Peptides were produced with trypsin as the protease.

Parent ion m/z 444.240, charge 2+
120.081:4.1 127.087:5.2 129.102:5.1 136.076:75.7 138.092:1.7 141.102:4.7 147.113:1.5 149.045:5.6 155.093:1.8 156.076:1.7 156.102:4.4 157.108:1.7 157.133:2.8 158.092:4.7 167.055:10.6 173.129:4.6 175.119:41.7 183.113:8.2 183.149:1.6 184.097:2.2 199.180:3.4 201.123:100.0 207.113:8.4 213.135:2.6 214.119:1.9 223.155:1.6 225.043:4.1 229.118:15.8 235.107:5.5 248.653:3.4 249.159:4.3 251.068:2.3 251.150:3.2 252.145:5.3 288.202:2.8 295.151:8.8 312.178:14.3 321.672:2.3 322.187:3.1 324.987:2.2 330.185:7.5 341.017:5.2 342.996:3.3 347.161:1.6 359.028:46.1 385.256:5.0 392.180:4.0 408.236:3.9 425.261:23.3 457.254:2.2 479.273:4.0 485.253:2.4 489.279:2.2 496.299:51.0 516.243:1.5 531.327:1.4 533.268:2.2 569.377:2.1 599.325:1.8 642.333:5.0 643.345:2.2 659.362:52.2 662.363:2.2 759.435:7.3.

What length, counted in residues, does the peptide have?
7 residues.

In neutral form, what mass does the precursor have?
First m/z − 1.00728, then × 2: 886.465 Da.

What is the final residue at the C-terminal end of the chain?
R (arginine).

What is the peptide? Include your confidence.
DLYALHR, 0.99

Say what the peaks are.
a2+ = 201.12, immonium Y = 136.08, y5+ = 659.36, y4+ = 496.30, y1+ = 175.12, y3+ = 425.26, b2+ = 229.12, y2+ = 312.18, y2-NH3+ = 295.15, int(YA-CO) = 207.11, y5++ = 330.19, int(YA) = 235.11, y5-NH3+ = 642.33, y1-NH3+ = 158.09, b3+ = 392.18, y4-NH3+ = 479.27, y3-NH3+ = 408.24, y4++ = 248.65, int(LH) = 251.15, int(ALH) = 322.19, int(YALH) = 485.25, y5-NH3++ = 321.67, y1-H2O+ = 157.11, int(LH-CO) = 223.16

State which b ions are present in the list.
b2 and b3.

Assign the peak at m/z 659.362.
m/z 659.362 is identified as y5+, representing the last 5 residues (YALHR), charge 1+.

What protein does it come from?
UDP-N-acetylglucosamine diphosphorylase (PTSG_03338, F2U4W1, Salpingoeca rosetta), residues 419 to 425.